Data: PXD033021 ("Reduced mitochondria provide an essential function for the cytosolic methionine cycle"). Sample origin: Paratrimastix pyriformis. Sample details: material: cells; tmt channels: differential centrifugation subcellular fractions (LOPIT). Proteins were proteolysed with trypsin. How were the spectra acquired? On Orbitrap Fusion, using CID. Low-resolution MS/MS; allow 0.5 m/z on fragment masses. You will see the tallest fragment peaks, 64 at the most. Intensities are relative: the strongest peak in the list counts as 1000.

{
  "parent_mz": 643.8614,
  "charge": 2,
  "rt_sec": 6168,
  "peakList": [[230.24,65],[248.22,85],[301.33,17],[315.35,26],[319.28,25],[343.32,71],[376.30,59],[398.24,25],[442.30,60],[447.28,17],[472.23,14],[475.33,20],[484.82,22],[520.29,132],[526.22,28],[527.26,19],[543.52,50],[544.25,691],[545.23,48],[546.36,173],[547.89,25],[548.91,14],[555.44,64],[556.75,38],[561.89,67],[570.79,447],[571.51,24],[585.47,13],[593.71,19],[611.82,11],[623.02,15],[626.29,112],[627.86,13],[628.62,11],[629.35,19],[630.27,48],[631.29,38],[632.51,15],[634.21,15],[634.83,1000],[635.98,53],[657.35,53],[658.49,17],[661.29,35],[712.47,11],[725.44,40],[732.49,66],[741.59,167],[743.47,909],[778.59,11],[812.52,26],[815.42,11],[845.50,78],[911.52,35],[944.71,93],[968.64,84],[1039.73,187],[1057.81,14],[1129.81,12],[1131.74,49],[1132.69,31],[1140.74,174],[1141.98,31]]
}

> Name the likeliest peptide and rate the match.
(tmt)-LEASLPQATQ (confidence 99%)

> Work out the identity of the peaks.
230.24 y2-H2O | 248.22 y2 | 315.35 a1 | 319.28 y3 | 343.32 b1 | 543.52 b3 | 544.25 y5 | 545.23 y5 M+1 | 630.27 b4 | 634.83 parent-H2O 2+ | 657.35 y6 | 658.49 y6 M+1 | 725.44 b5-H2O | 743.47 b5 | 812.52 a6 | 944.71 y9 | 968.64 b7 | 1039.73 b8 | 1140.74 b9

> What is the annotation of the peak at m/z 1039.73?
m/z 1039.73 is identified as b8, representing the first 8 residues (LEASLPQA), charge 1+.